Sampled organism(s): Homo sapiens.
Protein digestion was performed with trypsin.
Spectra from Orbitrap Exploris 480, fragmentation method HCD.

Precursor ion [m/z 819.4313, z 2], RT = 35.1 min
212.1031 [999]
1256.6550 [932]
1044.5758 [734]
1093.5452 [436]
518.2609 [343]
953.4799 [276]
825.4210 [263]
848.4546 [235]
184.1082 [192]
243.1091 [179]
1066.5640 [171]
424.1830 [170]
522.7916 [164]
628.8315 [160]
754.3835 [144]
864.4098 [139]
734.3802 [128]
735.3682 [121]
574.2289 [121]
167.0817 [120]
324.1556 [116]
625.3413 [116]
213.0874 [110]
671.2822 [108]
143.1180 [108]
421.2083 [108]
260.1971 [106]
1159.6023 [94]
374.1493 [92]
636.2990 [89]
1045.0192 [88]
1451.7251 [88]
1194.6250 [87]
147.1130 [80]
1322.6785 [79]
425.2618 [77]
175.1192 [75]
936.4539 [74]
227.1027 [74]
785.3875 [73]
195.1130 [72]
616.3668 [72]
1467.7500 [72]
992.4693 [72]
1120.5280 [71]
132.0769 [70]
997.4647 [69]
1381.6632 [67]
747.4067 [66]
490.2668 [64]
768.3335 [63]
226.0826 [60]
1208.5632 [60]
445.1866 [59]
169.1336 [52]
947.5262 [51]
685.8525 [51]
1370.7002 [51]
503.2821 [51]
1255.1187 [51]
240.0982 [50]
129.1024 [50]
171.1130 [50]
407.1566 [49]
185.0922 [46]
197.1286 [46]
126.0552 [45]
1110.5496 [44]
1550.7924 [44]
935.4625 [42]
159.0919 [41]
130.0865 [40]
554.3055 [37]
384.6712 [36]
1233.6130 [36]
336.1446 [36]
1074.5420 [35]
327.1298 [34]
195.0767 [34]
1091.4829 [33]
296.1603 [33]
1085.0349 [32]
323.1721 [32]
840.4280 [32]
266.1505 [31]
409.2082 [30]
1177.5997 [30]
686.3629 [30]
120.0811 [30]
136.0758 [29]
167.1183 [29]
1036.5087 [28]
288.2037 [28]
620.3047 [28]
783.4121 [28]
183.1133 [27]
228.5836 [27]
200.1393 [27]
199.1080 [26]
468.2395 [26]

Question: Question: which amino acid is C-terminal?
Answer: K = lysine.

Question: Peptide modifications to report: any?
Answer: Modifications to report: none.

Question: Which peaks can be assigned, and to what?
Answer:
y1+ +K	147.1130
y2+ +I	260.1971
y4+ +QD	503.2821
y5+ +L	616.3668
y6+ +M	747.4067
y7+ +T	848.4546
y8+ +V	947.5262
y9+ +P	1044.5758
y9++	522.7916
y10+ +D	1159.6023
y11+ +P	1256.6550
y11++	628.8315
y12+ +N	1370.7002
y12++	685.8525
y13+ +P	1467.7500
y13++	734.3802
b2+ +AV	171.1130
y1-H2O+	129.1024
y1-NH3+	130.0865
a2+	143.1180
int NPD	327.1298
int PDPV	409.2082
int PNPD	424.1830
int PNPDPV	620.3047

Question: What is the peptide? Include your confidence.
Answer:
1) AVPNPDPVTMLQDIK, secure